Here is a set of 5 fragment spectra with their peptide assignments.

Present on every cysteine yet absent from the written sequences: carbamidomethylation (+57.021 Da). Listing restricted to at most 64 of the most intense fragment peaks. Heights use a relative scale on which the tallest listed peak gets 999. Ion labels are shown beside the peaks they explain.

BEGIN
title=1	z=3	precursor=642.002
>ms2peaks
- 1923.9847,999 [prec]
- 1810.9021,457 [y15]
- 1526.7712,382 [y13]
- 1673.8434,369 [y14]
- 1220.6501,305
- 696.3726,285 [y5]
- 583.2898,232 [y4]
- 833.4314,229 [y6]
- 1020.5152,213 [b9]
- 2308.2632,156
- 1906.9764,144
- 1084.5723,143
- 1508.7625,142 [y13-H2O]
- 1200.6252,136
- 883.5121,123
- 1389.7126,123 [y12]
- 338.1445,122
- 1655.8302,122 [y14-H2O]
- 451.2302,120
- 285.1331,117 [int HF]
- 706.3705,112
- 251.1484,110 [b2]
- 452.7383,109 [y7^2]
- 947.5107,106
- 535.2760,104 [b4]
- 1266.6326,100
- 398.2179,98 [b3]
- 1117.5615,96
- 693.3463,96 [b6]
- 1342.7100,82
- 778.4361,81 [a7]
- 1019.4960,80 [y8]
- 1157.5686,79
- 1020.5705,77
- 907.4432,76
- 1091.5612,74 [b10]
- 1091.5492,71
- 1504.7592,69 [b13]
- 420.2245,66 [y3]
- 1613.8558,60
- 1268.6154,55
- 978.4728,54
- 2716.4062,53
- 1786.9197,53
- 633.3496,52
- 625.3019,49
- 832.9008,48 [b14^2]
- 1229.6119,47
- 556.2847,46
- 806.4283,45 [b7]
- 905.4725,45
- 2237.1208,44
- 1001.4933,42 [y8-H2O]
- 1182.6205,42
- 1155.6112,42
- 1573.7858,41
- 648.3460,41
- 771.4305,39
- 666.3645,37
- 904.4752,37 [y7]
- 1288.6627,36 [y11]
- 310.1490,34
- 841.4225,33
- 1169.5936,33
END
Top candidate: IHFHTGLVDAHLYCLK (prob. 99%)
Share of listed intensity explained: 62%
Bond coverage: 14 of 15
Observed mass: 1922.984 Da

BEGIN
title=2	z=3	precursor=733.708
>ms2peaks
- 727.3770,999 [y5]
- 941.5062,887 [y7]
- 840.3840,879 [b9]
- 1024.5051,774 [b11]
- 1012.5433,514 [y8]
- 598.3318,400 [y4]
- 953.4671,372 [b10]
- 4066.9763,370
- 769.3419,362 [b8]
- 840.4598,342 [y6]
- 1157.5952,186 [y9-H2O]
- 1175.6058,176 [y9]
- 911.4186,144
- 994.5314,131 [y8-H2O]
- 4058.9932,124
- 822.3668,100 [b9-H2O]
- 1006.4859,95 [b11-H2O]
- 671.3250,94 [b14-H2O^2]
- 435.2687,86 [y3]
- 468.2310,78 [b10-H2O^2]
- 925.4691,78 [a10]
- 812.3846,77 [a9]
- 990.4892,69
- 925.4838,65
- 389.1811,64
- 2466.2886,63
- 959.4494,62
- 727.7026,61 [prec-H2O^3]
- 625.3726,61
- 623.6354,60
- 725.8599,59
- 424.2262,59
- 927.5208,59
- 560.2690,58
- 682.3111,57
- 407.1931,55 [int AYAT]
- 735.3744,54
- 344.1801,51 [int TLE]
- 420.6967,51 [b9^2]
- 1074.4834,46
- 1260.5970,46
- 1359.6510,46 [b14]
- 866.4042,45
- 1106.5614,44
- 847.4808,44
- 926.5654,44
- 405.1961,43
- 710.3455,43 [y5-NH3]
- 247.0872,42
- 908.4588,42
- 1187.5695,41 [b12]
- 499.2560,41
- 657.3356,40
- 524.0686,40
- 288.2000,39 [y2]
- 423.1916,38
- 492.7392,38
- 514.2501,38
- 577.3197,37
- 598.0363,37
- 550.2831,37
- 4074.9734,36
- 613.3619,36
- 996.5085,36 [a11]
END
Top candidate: GTSTHDGIAIAYATLEYFIR (prob. 99%)
Share of listed intensity explained: 76%
Bond coverage: 11 of 19
Observed mass: 2198.102 Da

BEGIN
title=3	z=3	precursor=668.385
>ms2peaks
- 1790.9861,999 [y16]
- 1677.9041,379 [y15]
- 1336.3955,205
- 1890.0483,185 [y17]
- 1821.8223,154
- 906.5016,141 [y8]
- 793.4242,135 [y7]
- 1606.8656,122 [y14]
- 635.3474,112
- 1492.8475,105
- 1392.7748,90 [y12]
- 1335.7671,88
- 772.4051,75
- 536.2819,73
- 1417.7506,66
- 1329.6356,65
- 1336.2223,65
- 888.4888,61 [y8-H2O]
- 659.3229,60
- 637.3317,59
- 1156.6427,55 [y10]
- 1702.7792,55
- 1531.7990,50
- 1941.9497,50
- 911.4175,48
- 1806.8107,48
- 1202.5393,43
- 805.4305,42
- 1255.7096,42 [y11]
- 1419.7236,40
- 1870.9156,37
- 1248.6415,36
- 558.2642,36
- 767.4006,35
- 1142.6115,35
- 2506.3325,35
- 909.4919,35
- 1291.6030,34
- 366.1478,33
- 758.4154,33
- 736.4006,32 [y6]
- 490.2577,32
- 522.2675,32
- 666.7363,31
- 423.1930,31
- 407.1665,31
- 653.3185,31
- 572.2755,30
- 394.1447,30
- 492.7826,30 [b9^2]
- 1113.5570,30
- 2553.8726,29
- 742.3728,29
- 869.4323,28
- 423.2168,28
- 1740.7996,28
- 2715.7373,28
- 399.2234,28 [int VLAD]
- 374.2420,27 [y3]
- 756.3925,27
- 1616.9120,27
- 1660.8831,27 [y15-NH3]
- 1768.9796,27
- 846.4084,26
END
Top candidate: IVLADVHVHILGSFQNIK (prob. 99%)
Share of listed intensity explained: 49%
Bond coverage: 12 of 17
Observed mass: 2002.133 Da

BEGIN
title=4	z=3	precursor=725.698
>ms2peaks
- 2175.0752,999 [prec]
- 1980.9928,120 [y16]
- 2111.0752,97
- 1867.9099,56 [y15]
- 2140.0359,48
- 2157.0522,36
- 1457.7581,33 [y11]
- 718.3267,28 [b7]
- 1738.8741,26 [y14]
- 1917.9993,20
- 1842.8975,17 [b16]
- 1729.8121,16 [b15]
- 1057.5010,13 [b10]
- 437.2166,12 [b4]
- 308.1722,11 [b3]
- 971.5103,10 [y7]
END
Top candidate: GHLESGHPELFHQLM[+15.9949]LWK (prob. 90%)
Share of listed intensity explained: 87%
Bond coverage: 8 of 17
Observed mass: 2174.072 Da

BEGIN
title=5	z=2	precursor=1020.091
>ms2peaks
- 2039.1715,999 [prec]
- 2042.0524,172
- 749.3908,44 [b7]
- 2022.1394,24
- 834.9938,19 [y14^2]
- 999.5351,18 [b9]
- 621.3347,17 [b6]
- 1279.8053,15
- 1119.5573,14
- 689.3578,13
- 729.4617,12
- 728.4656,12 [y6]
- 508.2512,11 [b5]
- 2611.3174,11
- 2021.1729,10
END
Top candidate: LGAEHLQHLQAILVLDLR (prob. 90%)
Share of listed intensity explained: 81%
Bond coverage: 6 of 17
Observed mass: 2038.167 Da

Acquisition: Sample source (organism): Mus musculus. The protease used was trypsin. MS instrument: timsTOF Pro. The peak lists were processed by MaxQuant, which moves fragments of known charge to their 1+ m/z.